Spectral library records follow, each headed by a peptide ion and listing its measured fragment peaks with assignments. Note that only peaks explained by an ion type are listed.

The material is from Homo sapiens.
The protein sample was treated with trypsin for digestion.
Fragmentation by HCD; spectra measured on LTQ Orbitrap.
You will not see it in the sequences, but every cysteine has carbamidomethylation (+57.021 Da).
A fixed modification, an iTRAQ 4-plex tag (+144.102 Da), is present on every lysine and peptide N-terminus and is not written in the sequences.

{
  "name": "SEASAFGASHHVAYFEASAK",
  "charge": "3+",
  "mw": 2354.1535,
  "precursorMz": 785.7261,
  "mz": [110.071, 120.081, 136.076, 237.134, 291.216, 361.187, 362.254, 432.223, 449.285, 501.246, 519.254, 520.324, 572.282, 590.289, 613.788, 633.833, 649.371, 663.325, 663.820, 698.843, 709.368, 737.358, 780.059, 780.377, 780.874, 794.379, 796.435, 865.421, 934.438, 1030.535],
  "relInt": [95, 33, 21, 11, 100, 17, 45, 27, 55, 20, 12, 49, 21, 18, 53, 11, 22, 23, 23, 30, 8, 16, 8, 10, 10, 10, 22, 13, 12, 13],
  "annotation": ["H immonium", "F immonium", "Y immonium", "int(HV)", "y(1)", "b(2)", "y(2)", "b(3)", "y(3)", "b(4)-H2O", "b(4)", "y(4)", "b(5)-H2O", "b(5)", "b(11)^2", "y(10)^2", "y(5)", "b(12)^2", "b(12)^2+i", "b(13)^2", "a(6)", "b(6)", "precursor-NH3^3", "b(14)^2", "b(14)^2+i", "b(7)", "y(6)", "b(8)", "b(9)-H2O", "y(8)"]
}
Estimated probability: 99%

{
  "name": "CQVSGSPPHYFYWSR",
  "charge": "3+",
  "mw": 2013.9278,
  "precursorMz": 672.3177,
  "mz": [110.071, 120.081, 136.076, 145.108, 158.093, 159.092, 175.119, 277.148, 433.201, 504.274, 532.272, 601.293, 611.289, 658.312, 676.320, 745.341, 758.361, 763.354],
  "relInt": [100, 68, 71, 70, 18, 15, 54, 16, 26, 15, 25, 15, 59, 17, 18, 45, 34, 21],
  "annotation": ["H immonium", "F immonium", "Y immonium", "cleaved tag", "y(1)-NH3", "W immonium", "y(1)", "a(1)", "b(2)", "a(3)", "b(3)", "b(4)-H2O", "y(4)", "b(5)-H2O", "b(5)", "b(6)-H2O", "y(5)", "b(6)"]
}
Estimated probability: 99%

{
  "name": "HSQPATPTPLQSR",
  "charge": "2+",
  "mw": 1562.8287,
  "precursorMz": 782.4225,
  "mz": [110.071, 145.108, 158.092, 175.119, 254.176, 282.171, 339.201, 369.203, 469.270, 479.251, 497.263, 583.317, 589.310, 600.346, 665.353, 748.390, 773.418, 773.918, 798.447, 1067.585],
  "relInt": [30, 16, 15, 23, 9, 18, 11, 13, 29, 65, 100, 10, 12, 37, 15, 28, 15, 28, 48, 25],
  "annotation": ["H immonium", "cleaved tag", "y(1)-NH3", "y(1)", "a(1)", "b(1)", "int(PLQ)", "b(2)", "a(3)", "b(3)-H2O", "b(3)", "y(5)-NH3", "y(11)-H2O^2", "y(5)", "b(5)", "b(6)-H2O", "precursor-H2O^2", "precursor-NH3^2", "y(7)", "y(10)"]
}
Estimated probability: 99%